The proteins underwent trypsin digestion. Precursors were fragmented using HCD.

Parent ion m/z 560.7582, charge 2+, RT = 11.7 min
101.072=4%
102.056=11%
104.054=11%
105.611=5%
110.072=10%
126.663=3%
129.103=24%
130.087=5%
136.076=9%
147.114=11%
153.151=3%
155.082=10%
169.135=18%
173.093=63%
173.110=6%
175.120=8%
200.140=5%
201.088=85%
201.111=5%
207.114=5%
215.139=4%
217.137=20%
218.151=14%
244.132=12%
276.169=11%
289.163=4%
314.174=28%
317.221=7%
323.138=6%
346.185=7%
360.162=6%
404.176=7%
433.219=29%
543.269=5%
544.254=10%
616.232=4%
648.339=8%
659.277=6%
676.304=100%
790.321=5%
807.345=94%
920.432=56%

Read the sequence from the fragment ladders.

From precursor m/z 560.7582 and charge 2+, the neutral mass comes to 1119.502 Da.

Reading the y ions from the C-terminus, with water plus a proton (19.018) as the start:
y1 175.120: +156.102 = R
y2 289.163: +114.043 = N
y3 346.185: +57.022 = G
y4 433.219: +87.034 = S
y6 676.304: +243.085 = a mass that would fit D + Q, or E + N, or G + W
y7 807.345: +131.041 = M
y8 920.432: +113.087 = L/I
The last y ion falls 200.08 short of MH+, which corresponds to a mass that would fit A + E, or C + P

Take a proton (1.007) as the start and read the b series from the N-terminus:
b2 201.088: +200.081 = a mass that would fit A + E, or C + P
b3 314.174: +113.086 = L/I

Partial sequence: [200.081]LM[243.085]SGNR. Leu and Ile weigh the same, so both are written L.

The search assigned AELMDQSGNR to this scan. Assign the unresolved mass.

200.081 = AE (calculated 200.080)
243.085 = DQ (calculated 243.086)
The peptide's calculated mass is 1119.498 Da.

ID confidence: 0.99
Fragment annotation: 676.304 (y6), 807.345 (y7), 201.088 (b2), 173.093 (a2), 920.432 (y8), 433.219 (y4), 314.174 (b3), 102.056 (imm(E)), 104.054 (imm(M)), 544.254 (y5-NH3), 175.120 (y1), 404.176 (y7 2+), 346.185 (y3), 360.162 (int LMD), 659.277 (y6-NH3), 543.269 (y5-H2O), 790.321 (y7-NH3), 101.072 (imm(Q)), 289.163 (y2)